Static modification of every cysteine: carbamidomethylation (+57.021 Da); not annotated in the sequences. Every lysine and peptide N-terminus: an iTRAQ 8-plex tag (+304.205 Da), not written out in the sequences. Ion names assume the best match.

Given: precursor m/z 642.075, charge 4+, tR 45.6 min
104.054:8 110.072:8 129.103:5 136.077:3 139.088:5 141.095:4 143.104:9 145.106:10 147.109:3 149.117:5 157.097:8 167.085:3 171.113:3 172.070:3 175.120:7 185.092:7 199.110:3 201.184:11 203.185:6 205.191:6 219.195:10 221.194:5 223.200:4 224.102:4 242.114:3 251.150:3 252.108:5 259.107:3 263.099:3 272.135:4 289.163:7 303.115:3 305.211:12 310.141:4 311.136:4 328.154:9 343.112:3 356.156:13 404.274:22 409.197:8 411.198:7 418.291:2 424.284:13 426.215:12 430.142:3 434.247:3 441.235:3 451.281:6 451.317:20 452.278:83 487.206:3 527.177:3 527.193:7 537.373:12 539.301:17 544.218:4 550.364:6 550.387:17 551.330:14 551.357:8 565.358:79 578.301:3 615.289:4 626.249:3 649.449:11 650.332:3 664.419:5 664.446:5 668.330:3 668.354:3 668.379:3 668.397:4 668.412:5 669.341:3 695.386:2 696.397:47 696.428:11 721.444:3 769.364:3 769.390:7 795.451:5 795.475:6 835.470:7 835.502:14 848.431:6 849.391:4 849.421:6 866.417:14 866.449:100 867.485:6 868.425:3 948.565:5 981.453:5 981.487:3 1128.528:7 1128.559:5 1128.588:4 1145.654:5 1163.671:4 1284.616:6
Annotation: [(175.120, "y1"), (289.163, "y2"), (426.215, "y3"), (539.301, "y4"), (668.354, "y5"), (769.390, "y6"), (866.449, "y7"), (981.487, "y8"), (1128.528, "y9"), (1284.616, "y11"), (452.278, "b1"), (565.358, "b2"), (696.397, "b3"), (795.475, "b4"), (272.135, "y2-NH3"), (409.197, "y3-NH3"), (650.332, "y5-H2O"), (848.431, "y7-H2O"), (849.421, "y7-NH3"), (424.284, "a1"), (537.373, "a2"), (668.412, "a3"), (129.103, "internal GV-CO"), (157.097, "internal GV"), (172.070, "internal GN"), (185.092, "internal PS"), (224.102, "internal PSG-H2O"), (242.114, "internal PSG"), (251.150, "internal IH"), (252.108, "internal HN"), (263.099, "internal FD"), (356.156, "internal PSGN"), (441.235, "internal PTEI"), (544.218, "internal PSGNMG"), (104.054, "imm(M)"), (110.072, "imm(H)"), (305.211, "intact tag")]
Candidate: FIMVPSGNMGVFDPTEIHNR (confident, 99%)
Mods: only the fixed ones
Formula: C107[13C]7H177N30[15N]O32S2
Intensity explained: 58%
Bonds covered: 14 of 19
Protein: Cornichon family AMPA receptor auxiliary protein 4 (CNIH4, A0ABI7WHE5)
Location: 85-104
Observed mass: 2564.271 Da

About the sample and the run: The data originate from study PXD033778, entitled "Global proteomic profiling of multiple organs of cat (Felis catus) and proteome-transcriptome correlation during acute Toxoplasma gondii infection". The sample analysed here came from Felis catus. The sample: time: 7 days post-infection. Proteolytic enzyme: trypsin. For these measurements the instrument was TripleTOF 5600.